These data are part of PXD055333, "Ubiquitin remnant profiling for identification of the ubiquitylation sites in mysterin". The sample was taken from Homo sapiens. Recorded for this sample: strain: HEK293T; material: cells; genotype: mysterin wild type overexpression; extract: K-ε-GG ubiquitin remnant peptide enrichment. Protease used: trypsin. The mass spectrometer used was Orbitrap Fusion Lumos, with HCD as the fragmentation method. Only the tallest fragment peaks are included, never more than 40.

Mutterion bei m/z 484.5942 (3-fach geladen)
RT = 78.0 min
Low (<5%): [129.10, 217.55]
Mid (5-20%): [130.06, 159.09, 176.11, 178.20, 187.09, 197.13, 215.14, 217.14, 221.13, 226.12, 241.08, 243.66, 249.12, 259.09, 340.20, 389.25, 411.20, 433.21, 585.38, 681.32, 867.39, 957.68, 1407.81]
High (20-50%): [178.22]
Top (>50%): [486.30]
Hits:
* FTFGLDWVPK[GG]K | 95%
Modifications: a diglycine remnant of ubiquitin on K10 | Monoisotopic mass: 1450.7609 Da | Mass error: -0.1 ppm | Matched intensity: 60% | Bonds covered: 5 of 10 | Residues the ladder does not order: F1-T2, F3-D6, K10-K11
Peak annotations: y2 389.25, y3 486.30, y3^2 243.66, y4 585.38, b2 249.12, b6 681.32, y1-H2O 129.10, a2 221.13, int. VP 197.13, int. PK[GG] 340.20, int. FGLD 433.21, imm W 159.09